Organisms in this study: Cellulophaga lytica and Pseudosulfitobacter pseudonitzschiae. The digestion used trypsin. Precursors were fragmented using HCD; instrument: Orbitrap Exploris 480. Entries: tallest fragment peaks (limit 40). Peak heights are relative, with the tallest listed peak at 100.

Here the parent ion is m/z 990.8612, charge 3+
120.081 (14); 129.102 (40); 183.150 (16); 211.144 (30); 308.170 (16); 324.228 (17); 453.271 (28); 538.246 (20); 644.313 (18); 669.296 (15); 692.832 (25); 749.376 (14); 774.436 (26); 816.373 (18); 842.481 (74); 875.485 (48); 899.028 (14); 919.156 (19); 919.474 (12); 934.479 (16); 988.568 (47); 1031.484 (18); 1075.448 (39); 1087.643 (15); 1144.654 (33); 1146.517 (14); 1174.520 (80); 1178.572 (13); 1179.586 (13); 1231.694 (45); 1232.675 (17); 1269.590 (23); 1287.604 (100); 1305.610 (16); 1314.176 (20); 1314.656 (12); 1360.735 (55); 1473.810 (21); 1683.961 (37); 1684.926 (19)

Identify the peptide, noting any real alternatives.
#1 GIHTEMFSDGVLPLIESGVITGEDKVVK [99%]

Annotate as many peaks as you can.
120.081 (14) [imm(F)]; 129.102 (40) [y1-H2O]; 183.150 (16) [internal-LP-CO]; 211.144 (30) [internal-LP]; 308.170 (16) [b3]; 324.228 (17) [internal-LPL]; 453.271 (28) [internal-PLIE]; 538.246 (20) [?]; 644.313 (18) [b12^2]; 669.296 (15) [b6]; 692.832 (25) [b13^2]; 749.376 (14) [b14^2]; 774.436 (26) [y7]; 816.373 (18) [b7]; 842.481 (74) [y16^2]; 875.485 (48) [y8]; 899.028 (14) [y17^2]; 919.156 (19) [?]; 919.474 (12) [?]; 934.479 (16) [?]; 988.568 (47) [y9]; 1031.484 (18) [?]; 1075.448 (39) [b10]; 1087.643 (15) [y10]; 1144.654 (33) [y11]; 1146.517 (14) [?]; 1174.520 (80) [b11]; 1178.572 (13) [?]; 1179.586 (13) [?]; 1231.694 (45) [y12]; 1232.675 (17) [?]; 1269.590 (23) [b12-H2O]; 1287.604 (100) [b12]; 1305.610 (16) [?]; 1314.176 (20) [?]; 1314.656 (12) [?]; 1360.735 (55) [y13]; 1473.810 (21) [y14]; 1683.961 (37) [y16]; 1684.926 (19) [?]